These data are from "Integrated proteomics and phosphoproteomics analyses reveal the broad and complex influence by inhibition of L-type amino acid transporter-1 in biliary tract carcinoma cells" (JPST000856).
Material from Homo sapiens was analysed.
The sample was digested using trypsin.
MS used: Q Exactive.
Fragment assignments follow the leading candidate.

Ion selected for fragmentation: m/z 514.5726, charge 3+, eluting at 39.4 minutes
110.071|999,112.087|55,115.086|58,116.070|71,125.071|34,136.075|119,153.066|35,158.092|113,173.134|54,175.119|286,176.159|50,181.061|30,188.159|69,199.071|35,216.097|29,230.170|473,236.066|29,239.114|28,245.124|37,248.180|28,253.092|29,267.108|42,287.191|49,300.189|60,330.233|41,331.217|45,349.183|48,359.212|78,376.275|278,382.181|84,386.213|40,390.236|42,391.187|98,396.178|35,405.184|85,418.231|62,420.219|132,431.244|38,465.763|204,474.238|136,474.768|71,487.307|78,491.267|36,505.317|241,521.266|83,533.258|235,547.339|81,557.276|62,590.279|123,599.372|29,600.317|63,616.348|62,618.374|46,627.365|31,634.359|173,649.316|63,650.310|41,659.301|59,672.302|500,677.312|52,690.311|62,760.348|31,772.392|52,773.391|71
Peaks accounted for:
ion	m/z
y1+	175.119
y3+	349.183
y4+	420.219
y5+	521.266
y6+	650.310
b1+	287.191
b2+	418.231
b3+	533.258
b4+	590.279
b5+	677.312
y1-NH3+	158.092
y2-NH3+	245.124
b5-H2O+	659.301
b6-H2O+	760.348
a2+	390.236
a5+	649.316
immonium R-NH3	112.087
cleaved tag	230.170
Leading candidate: [TMT6plex]-GMDGSTNETASSR
Estimated confidence: secure
Modifications: a TMT 6/10/11-plex tag on the N-terminus
Calculated monoisotopic mass: 1540.6990 Da
Mass error: -2.0 ppm
Backbone bonds with an ion: 10 of 12
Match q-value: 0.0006
Protein match: RRP15-like protein (RRP15, Q9Y3B9)
Position in protein: 216-228
Neutral mass: 1540.696 Da
Order not fixed by the main ion series: T6-N7